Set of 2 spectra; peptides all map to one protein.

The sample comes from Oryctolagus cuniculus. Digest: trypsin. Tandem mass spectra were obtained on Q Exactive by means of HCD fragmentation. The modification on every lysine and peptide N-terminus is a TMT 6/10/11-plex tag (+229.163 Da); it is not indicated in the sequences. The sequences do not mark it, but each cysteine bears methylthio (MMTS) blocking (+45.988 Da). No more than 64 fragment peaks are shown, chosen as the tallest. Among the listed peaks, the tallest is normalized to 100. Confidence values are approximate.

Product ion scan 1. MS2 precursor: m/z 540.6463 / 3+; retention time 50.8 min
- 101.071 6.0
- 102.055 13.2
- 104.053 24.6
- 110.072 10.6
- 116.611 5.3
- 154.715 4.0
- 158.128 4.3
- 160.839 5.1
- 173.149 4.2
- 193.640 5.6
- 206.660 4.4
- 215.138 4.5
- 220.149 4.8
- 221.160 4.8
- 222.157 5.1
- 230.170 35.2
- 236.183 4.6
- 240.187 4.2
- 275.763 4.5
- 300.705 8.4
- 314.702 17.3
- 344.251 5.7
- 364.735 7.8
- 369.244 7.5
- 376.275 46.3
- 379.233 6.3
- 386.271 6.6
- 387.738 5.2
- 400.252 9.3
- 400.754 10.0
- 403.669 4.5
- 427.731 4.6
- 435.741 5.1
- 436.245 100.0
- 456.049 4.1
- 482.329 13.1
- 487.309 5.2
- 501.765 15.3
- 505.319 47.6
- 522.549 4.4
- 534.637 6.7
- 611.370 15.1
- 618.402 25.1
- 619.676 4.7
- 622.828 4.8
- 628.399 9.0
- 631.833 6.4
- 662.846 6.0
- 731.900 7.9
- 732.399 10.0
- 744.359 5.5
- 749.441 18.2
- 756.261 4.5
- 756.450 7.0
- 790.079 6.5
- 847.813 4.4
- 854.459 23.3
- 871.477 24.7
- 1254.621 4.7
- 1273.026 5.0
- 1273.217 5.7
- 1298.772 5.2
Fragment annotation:
376.275 y1 +K
505.319 y2 +E
618.402 y3 +L
749.441 y4 +M
386.271 b1 +R
193.640 b1 2+
628.399 b3 +LE
314.702 b3 2+
756.450 b4 +Q
871.477 b5 +D
436.245 b5 2+
501.765 b6 2+ +M
622.828 b8 2+ +LE
487.309 y2-H2O
482.329 b2-NH3
611.370 b3-NH3
854.459 b5-NH3
427.731 b5-NH3 2+
534.637 precursor-H2O 3+
101.071 Imm-Q
102.055 Imm-E
104.053 Imm-M
230.170 cleaved tag
Ranked matches:
1. RLEQDMLEK: near certain

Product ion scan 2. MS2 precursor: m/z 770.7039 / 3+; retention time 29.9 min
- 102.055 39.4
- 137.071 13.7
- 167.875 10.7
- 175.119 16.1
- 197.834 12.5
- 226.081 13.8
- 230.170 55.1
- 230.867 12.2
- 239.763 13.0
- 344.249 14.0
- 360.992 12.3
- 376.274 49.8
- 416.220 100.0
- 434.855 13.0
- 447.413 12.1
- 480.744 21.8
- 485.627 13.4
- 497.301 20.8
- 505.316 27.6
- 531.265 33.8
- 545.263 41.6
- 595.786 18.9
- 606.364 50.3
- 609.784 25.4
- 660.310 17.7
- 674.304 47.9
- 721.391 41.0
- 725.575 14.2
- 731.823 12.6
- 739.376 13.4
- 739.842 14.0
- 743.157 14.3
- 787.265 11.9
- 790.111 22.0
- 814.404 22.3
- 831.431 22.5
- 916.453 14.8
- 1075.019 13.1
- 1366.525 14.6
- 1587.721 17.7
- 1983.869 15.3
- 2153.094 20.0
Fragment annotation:
376.274 y1 +K
505.316 y2 +E
606.364 y3 +T
721.391 y4 +D
831.431 b5
416.220 b5 2+
480.744 b6 2+ +E
545.263 b7 2+ +E
609.784 b8 2+ +E
674.304 b9 2+ +E
731.823 y10-NH3 2+
497.301 b2-NH3
814.404 b5-NH3
102.055 Imm-E
230.170 cleaved tag
Ranked matches:
1. RQMADEEEENQDTEK: near certain

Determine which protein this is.
Nexilin (NEXN, G1U3F3).

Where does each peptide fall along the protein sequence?
RLEQDMLEK (148-156), RQMADEEEENQDTEK (306-320).

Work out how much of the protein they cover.
The peptides include 24 of the 696 residues of the protein (3%).